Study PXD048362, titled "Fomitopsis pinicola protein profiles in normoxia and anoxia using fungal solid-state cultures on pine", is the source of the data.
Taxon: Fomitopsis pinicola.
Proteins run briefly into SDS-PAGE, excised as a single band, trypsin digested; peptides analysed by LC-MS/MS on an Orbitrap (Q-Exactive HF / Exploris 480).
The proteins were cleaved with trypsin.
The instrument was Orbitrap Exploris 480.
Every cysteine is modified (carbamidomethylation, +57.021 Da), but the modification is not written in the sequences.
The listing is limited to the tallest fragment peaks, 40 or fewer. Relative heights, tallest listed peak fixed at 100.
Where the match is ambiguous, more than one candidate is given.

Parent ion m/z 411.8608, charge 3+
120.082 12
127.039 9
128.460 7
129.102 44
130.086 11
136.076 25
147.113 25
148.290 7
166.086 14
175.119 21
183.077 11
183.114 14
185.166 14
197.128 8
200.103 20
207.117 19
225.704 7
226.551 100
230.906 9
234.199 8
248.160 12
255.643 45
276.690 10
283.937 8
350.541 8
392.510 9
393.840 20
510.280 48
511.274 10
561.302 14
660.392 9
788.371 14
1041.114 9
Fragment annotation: 175.119 is y1 +R, 207.117 is y3²⁺ +HT, 510.280 is y4 +P, 255.643 is y4²⁺, 788.371 is y6 +YD, 200.103 is b2 +AQ, 183.077 is b2-NH3, 136.076 is imm Y
Candidate: AQVM(ox)YDPHTR, 0.99
Elemental formula: C52H80N16O17S; Monoisotopic mass: 1232.5608 Da; Error: -0.2 ppm; Bonds covered: 5 of 9; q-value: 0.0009; Precursor neutral mass: 1232.561 Da; Residues whose order the peaks leave open: A1-Q2, V3-M4, Y5-D6, H8-T9